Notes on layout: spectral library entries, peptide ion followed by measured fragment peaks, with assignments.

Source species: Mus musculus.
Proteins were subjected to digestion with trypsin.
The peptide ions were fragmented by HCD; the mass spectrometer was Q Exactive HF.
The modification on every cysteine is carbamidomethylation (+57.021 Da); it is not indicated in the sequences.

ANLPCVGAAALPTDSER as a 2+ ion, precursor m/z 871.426
1. 129.1020 = 33
2. 130.0858 = 9
3. 136.0749 = 17
4. 147.1124 = 18
5. 169.0607 = 14 "b2-NH3"
6. 175.1183 = 28 "y1"
7. 186.0867 = 68 "b2"
8. 199.1798 = 7
9. 209.1022 = 7
10. 222.6416 = 17
11. 227.1742 = 5
12. 230.0946 = 26 "internal PC-CO"
13. 244.0924 = 5
14. 246.1547 = 9
15. 250.1181 = 8
16. 258.0897 = 62 "internal PC"
17. 266.1486 = 10
18. 278.1136 = 16
19. 299.1706 = 6 "b3"
20. 304.9626 = 5
21. 329.1629 = 6
22. 335.1332 = 15
23. 357.1583 = 23 "internal PCV"
24. 391.1922 = 35 "y3"
25. 414.1789 = 6 "internal PCVG"
26. 556.2523 = 6 "b5"
27. 627.2910 = 6
28. 655.3159 = 5 "b6"
29. 704.3174 = 75 "y6"
30. 705.3298 = 6
31. 722.3460 = 16 "y14^2"
32. 817.3980 = 27 "y7"
33. 888.4385 = 31 "y8"
34. 959.4791 = 34 "y9"
35. 1030.5107 = 18 "y10"
36. 1087.5322 = 100 "y11"
37. 1186.5961 = 32 "y12"
38. 1296.6317 = 6
39. 1346.6090 = 9
40. 1443.6821 = 46 "y14"
Est. probability: 0.99

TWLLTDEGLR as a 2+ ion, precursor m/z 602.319
1. 120.0810 = 11
2. 129.0656 = 38
3. 129.1013 = 7
4. 130.0648 = 11
5. 130.0862 = 2
6. 132.0805 = 31
7. 136.0757 = 4
8. 143.0811 = 4
9. 147.1125 = 2
10. 158.0924 = 4 "y1-NH3"
11. 159.0770 = 2
12. 159.0911 = 15 "imm W"
13. 170.0597 = 4
14. 175.1183 = 22 "y1"
15. 187.0681 = 2
16. 187.0861 = 36
17. 197.1277 = 2 "internal LT-H2O"
18. 199.1804 = 5
19. 201.1231 = 2
20. 215.1390 = 3 "internal LT"
21. 229.1166 = 3
22. 260.1384 = 100 "a2"
23. 270.1221 = 4 "b2-H2O"
24. 272.1740 = 6
25. 284.1602 = 6
26. 288.0956 = 2
27. 288.1331 = 97 "b2"
28. 288.1981 = 3
29. 304.9682 = 2
30. 328.1980 = 2 "y3-NH3"
31. 345.2235 = 20 "y3"
32. 401.2166 = 13 "b3"
33. 474.2652 = 43 "y4"
34. 589.2927 = 12 "y5"
35. 690.3385 = 44 "y6"
36. 785.4087 = 4 "y7-H2O"
37. 803.4225 = 63 "y7"
38. 898.5009 = 4 "y8-H2O"
39. 899.4883 = 2 "y8-NH3"
40. 916.5062 = 90 "y8"
Est. probability: 0.99

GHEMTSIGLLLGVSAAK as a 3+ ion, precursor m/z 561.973
1. 120.0807 = 100
2. 129.1019 = 57 "y1-H2O"
3. 130.0650 = 16
4. 130.0860 = 38 "y1-NH3"
5. 133.0859 = 26
6. 136.0753 = 30
7. 143.1175 = 13
8. 147.1123 = 48 "y1"
9. 156.0766 = 10
10. 159.0914 = 23
11. 171.1127 = 13
12. 173.1282 = 13
13. 175.1184 = 26
14. 183.1488 = 10
15. 185.1647 = 11
16. 187.1436 = 57
17. 199.1800 = 32
18. 200.1395 = 12 "y2-H2O"
19. 201.1225 = 17 "y2-NH3"
20. 210.1229 = 12
21. 211.1438 = 10
22. 215.1386 = 16
23. 217.1360 = 10
24. 218.1491 = 13 "y2"
25. 221.0916 = 19
26. 226.1548 = 12
27. 227.1749 = 15
28. 233.1644 = 18
29. 238.1176 = 17
30. 244.1647 = 30
31. 260.1960 = 10
32. 261.1580 = 12
33. 324.1290 = 13 "b3"
34. 376.2155 = 14 "y4"
35. 376.2632 = 15
36. 532.3075 = 52 "y6"
37. 645.3904 = 28 "y7"
38. 758.4729 = 13 "y8"
39. 813.3507 = 32 "b8"
40. 926.4269 = 14
Est. probability: 0.99

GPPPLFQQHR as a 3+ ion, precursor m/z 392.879
1. 120.0806 = 47 "imm F"
2. 127.0862 = 36 "a2"
3. 129.1019 = 19
4. 130.0861 = 12
5. 136.0752 = 11
6. 147.1122 = 16
7. 149.0230 = 8
8. 155.0809 = 19 "b2"
9. 157.1333 = 3
10. 158.0918 = 18 "y1-NH3"
11. 175.1184 = 100 "y1"
12. 183.1487 = 20 "internal PL-CO"
13. 187.1434 = 3
14. 191.1174 = 11
15. 199.1796 = 5
16. 211.1424 = 9 "internal PL"
17. 217.1333 = 6
18. 219.1122 = 13
19. 219.1481 = 8
20. 229.1288 = 13
21. 244.1640 = 4
22. 245.1249 = 5
23. 312.1748 = 4 "y2"
24. 335.7066 = 3
25. 358.1843 = 12 "y5^2"
26. 375.2277 = 6
27. 376.1946 = 15
28. 438.1471 = 4
29. 440.2362 = 5 "y3"
30. 463.2518 = 10 "y7^2"
31. 473.2821 = 4
32. 475.2851 = 4
33. 511.7779 = 9 "y8^2"
34. 532.3000 = 5
35. 568.2930 = 8 "y4"
36. 573.3480 = 5
37. 682.2649 = 4
38. 715.3607 = 24 "y5"
39. 828.4454 = 14 "y6"
40. 925.4969 = 19 "y7"
Est. probability: 0.99

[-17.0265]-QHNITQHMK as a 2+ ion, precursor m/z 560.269
1. 123.1081 = 6
2. 129.1021 = 46 "y1-H2O"
3. 130.0858 = 26 "y1-NH3"
4. 147.1122 = 37 "y1"
5. 175.1192 = 12
6. 176.0815 = 16
7. 221.1023 = 72 "a2"
8. 223.6524 = 20
9. 246.1525 = 9
10. 249.0969 = 100 "b2"
11. 269.1057 = 9 "internal HM"
12. 278.1517 = 14 "y2"
13. 280.0089 = 6
14. 304.9901 = 8
15. 335.1434 = 11 "a3"
16. 363.1388 = 75 "b3"
17. 367.1749 = 10
18. 415.2086 = 16 "y3"
19. 448.0576 = 7
20. 448.2298 = 30 "a4"
21. 476.2247 = 11 "b4"
22. 644.3145 = 28 "y5"
23. 757.3983 = 8 "y6"
24. 871.4456 = 7 "y7"
Est. probability: 0.99

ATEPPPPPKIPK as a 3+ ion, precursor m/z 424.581
1. 120.0807 = 26
2. 126.0548 = 25
3. 127.0500 = 29
4. 129.1020 = 100 "y1-H2O"
5. 130.0860 = 37 "y1-NH3"
6. 136.0753 = 75
7. 143.1172 = 28
8. 145.0968 = 29 "a2"
9. 147.1124 = 47 "y1"
10. 155.0810 = 35 "b2-H2O"
11. 170.0593 = 20
12. 173.0917 = 17 "b2"
13. 175.1184 = 80
14. 180.1126 = 22
15. 181.0965 = 39
16. 186.1223 = 17
17. 195.1117 = 20
18. 208.1076 = 33
19. 209.0911 = 42
20. 226.1537 = 30 "y2-H2O"
21. 244.1645 = 53 "y2"
22. 266.1132 = 23
23. 276.1089 = 26
24. 288.2012 = 19
25. 294.1178 = 36
26. 312.1290 = 78
27. 382.5131 = 19
28. 388.7534 = 29 "y7^2"
29. 397.2603 = 26
30. 414.7386 = 32
31. 436.2907 = 17 "internal PPKI"
32. 436.8685 = 22
33. 437.2811 = 38 "y8^2"
34. 451.2649 = 47
35. 564.7551 = 27
36. 621.3699 = 52
37. 646.2866 = 16
38. 679.4473 = 34 "y6"
39. 776.5001 = 33 "y7"
40. 873.5536 = 22 "y8"
Est. probability: 0.99